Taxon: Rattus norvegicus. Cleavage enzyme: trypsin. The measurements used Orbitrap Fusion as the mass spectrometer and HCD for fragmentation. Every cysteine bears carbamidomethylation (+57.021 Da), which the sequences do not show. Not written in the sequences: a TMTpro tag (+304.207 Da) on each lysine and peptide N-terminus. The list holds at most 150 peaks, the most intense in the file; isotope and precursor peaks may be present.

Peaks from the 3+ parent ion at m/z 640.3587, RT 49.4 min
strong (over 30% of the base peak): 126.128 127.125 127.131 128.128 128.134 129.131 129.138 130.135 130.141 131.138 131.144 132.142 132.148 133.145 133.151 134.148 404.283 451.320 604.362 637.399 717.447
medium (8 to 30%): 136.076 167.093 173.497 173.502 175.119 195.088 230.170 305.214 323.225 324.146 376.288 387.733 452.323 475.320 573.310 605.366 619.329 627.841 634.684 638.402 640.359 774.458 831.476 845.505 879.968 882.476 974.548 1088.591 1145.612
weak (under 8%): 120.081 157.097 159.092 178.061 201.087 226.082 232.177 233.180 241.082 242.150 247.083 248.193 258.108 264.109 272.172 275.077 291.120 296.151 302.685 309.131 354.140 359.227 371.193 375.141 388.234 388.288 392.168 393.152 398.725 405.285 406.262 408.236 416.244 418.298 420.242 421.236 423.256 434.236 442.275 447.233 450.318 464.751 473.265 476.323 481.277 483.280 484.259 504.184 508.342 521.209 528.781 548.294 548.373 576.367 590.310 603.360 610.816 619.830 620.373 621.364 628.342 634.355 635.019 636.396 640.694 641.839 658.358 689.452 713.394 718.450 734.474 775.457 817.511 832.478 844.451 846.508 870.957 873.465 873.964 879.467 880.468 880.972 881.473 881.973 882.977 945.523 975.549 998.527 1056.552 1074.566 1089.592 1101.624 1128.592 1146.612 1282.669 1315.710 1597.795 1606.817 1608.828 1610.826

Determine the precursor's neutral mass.
Take the m/z, subtract 1.00728, multiply what remains by 3, and you get 1918.054 Da.

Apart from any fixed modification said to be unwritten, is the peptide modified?
No, none to report.

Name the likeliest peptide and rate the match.
* LDALGAEDRLTVDAR (good, 90%)

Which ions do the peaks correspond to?
tag reporter at 126.128; tag reporter at 127.125; tag reporter at 127.131; tag reporter at 128.128; tag reporter at 128.134; tag reporter at 129.131; tag reporter at 129.138; tag reporter at 130.135; tag reporter at 130.141; tag reporter at 131.138; tag reporter at 131.144; tag reporter at 132.142; tag reporter at 132.148; tag reporter at 133.145; tag reporter at 133.151; tag reporter at 134.148; y1 at 175.119; internal ALG at 242.150; internal GAE at 258.108; tag ion at 305.214; internal LGAE at 371.193; b1 at 418.298; y8-NH3 2+ at 464.751; y8 2+ at 473.265; y9-H2O 2+ at 528.781; y10 2+ at 573.310; a3 at 576.367; b3 at 604.362; b3 isotope at 605.366; parent-H2O 3+ at 634.355; parent-NH3 3+ at 634.684; parent-NH3 3+ isotope at 635.019; parent 3+ at 640.359; parent 3+ isotope at 640.694; y12 2+ at 658.358; a4 at 689.452; b4 at 717.447; b4 isotope at 718.450; b5 at 774.458; b5 isotope at 775.457; a6 at 817.511; b6 at 845.505; b6 isotope at 846.508; y8 at 945.523; b7 at 974.548; b7 isotope at 975.549; y9-H2O at 1056.552; y9 at 1074.566; y10 at 1145.612; y10 isotope at 1146.612; y12 at 1315.710

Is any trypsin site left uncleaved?
The enzyme failed to cut after R9, giving a count of 1.

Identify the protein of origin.
ADP-sugar pyrophosphatase (Nudt5, Q6AY63), residues 182 to 196.

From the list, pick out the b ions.
b1, b3, b4, b5, b6 and b7.

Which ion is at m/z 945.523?
At m/z 945.523: y8, corresponding to the last 8 residues (DRLTVDAR), charge 1+.